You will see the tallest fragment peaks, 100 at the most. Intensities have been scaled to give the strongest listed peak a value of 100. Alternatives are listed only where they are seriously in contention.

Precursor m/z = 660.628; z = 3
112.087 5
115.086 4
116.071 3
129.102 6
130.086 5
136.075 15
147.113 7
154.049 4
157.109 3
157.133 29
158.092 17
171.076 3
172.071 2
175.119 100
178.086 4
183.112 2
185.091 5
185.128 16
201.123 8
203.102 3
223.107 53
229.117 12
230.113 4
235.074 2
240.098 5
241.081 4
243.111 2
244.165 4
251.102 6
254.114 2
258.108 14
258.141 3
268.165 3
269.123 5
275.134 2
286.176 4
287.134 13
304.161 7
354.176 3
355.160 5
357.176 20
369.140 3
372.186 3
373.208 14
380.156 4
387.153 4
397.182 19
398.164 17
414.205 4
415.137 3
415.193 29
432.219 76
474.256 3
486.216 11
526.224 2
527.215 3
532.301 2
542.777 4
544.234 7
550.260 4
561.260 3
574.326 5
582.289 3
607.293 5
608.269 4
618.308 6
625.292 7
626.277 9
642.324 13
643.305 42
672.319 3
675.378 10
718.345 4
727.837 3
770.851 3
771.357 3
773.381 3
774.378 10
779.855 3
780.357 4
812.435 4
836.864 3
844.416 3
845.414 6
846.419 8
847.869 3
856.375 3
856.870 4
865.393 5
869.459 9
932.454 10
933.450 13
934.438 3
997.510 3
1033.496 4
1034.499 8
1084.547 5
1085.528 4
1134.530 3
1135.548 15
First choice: SYGNSEEESQGHTGTQLR
Posterior probability: 99%
Modified residues: none
Molecular formula: C79H122N26O34
Calculated mass: 1978.8617 Da
Intensity explained: 35%
Order not fixed by the main ion series: S1-Y2, G3-N4, S5-E7, G14-L17
Assigned peaks: y1 175.12; a2 223.11; int HTGT 397.18; y1-NH3 158.09; imm. Y 136.08; int GTQ 287.13; y6 675.38; y8 869.46; b2 251.10; y5 574.33; int GTQ-H2O 269.12; y16++ 865.39; imm. R-NH3 112.09; y11++ 607.29; y10 1084.55; y10++ 542.78; y7 812.44; y14++ 13C 780.36; y16-NH3++ 856.87; y14++ 779.86; y1-H2O 157.11; y14-H2O++ 13C 771.36; y14-H2O++ 770.85; y16-H2O++ 856.38; y9 997.51

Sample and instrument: Enzymatic digestion was performed using trypsin. For these measurements the instrument was Q Exactive and fragmentation was done by HCD.